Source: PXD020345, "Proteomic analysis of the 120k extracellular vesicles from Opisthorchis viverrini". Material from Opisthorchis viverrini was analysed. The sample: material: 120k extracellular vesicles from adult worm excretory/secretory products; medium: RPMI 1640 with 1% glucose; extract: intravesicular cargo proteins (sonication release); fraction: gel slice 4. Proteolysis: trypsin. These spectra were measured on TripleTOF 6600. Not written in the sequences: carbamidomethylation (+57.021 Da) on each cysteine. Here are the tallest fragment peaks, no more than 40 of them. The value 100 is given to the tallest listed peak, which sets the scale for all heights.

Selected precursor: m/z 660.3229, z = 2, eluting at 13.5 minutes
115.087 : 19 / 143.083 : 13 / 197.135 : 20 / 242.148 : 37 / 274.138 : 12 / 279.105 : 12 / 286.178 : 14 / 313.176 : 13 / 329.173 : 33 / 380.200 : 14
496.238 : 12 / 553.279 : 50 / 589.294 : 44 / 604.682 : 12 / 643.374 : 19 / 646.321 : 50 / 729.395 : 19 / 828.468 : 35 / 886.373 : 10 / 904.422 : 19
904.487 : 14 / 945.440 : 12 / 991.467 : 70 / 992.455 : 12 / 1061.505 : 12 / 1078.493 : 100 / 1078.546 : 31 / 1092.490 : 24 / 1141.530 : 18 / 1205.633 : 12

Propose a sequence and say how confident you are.
AAVSSETNNADLK (confidence 0.99)

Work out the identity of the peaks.
904.422 = y8, 991.467 = y9 +S, 496.238 = y9²⁺, 1078.493 = y10 +S, 589.294 = y11²⁺ +V, 143.083 = b2 +AA, 242.148 = b3 +V, 329.173 = b4 +S, 646.321 = b7 +SET, 945.440 = b10 +NNA, 1061.505 = y10-NH3, 115.087 = a2, 274.138 = VSS internal, 992.455 = y9 iso1